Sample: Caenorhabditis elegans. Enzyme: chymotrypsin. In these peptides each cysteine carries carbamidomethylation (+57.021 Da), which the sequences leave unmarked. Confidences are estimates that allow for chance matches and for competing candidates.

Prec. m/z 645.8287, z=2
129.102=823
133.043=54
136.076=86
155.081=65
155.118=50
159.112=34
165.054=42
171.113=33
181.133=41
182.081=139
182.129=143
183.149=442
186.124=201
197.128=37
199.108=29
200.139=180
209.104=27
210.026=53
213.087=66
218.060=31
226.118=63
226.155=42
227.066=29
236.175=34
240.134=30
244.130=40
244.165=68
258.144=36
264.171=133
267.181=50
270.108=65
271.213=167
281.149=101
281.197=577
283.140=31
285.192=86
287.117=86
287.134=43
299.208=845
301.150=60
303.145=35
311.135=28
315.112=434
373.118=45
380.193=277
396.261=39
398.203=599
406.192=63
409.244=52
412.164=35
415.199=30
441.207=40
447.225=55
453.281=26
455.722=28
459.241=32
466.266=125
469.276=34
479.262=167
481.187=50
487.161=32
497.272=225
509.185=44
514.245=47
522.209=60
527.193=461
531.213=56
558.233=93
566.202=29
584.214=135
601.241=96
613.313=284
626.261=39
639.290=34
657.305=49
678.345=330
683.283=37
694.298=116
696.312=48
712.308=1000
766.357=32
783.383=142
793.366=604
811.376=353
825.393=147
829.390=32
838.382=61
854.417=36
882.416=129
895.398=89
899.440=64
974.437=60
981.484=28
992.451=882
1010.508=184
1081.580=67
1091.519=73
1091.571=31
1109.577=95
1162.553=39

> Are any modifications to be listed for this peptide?
No modification to report.

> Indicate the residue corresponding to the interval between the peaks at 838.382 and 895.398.
Difference 57.016, in line with glycine (G) (residue mass 57.021).

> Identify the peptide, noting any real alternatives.
KAVPGCPDGKVY (prob. 0.99)

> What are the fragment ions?
y(1): 182.081
y(2): 281.149
y(3): 409.244
y(4): 466.266
y(6): 678.345
y(7): 838.382
y(8): 895.398
y(9): 992.451
y(10): 1091.519
y(11): 1162.553
b(2): 200.139
b(3): 299.208
b(4): 396.261
b(5): 453.281
b(6): 613.313
b(8): 825.393
b(9): 882.416
b(10): 1010.508
b(11): 1109.577
y(9)-18: 974.437
b(2)-18: 182.129
b(3)-18: 281.197
b(11)-18: 1091.571
a(3): 271.213
a(9): 854.417
a(11): 1081.580
internal PDG: 270.108
internal GKV: 285.192
internal DGK: 301.150
internal PGC: 315.112
internal CPD: 373.118
internal PDGK: 398.203
internal PGCP: 412.164
internal PDGKV: 497.272
internal PGCPD: 527.193
internal PGCPDG: 584.214
imm(C(cam)): 133.043
imm(Y): 136.076

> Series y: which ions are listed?
y1, y2, y3, y4, y6, y7, y8, y9, y10 and y11.

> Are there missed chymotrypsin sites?
None were missed.

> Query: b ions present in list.
b2, b3, b4, b5, b6, b8, b9, b10 and b11.